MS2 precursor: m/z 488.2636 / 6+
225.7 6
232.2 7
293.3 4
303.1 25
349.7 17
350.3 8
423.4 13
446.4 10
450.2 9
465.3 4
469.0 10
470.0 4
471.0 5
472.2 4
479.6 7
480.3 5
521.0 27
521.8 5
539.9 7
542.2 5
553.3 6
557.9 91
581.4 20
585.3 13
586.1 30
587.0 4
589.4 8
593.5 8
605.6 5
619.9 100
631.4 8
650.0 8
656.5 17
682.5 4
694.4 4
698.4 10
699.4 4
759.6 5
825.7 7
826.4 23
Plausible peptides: {"ARPFLLFLSFLHVHTAHFADPGFAGR": "probable"}
PTMs: none | Chemical formula: C141H202N38O31 | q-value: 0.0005 | Organism: Mus musculus | Order not shown by the fragments: A1-L5, S9-G22, G25-R26
Fragment annotation: 225.7 -> y4++ | 232.2 -> y2 | 293.3 -> b5++ | 303.1 -> y3 | 349.7 -> b6++ | 423.4 -> b7++ | 450.2 -> y4 | 585.3 -> b5 | 586.1 -> y6-H2O | 587.0 -> y6-H2O iso1 | 656.5 -> y18+++ | 698.4 -> b6 | 699.4 -> b6 iso1

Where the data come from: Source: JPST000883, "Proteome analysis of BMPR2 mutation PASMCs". Species: Mus musculus. The sample: material: pulmonary artery smooth muscle cells; genotype: BMPR2 mutant, PERK conditional knockout; treatment: hypoxia. The peptides result from digestion with trypsin. The mass spectrometer used for acquisition was Orbitrap Fusion ETD. Low-resolution MS/MS; allow 0.5 m/z on fragment masses.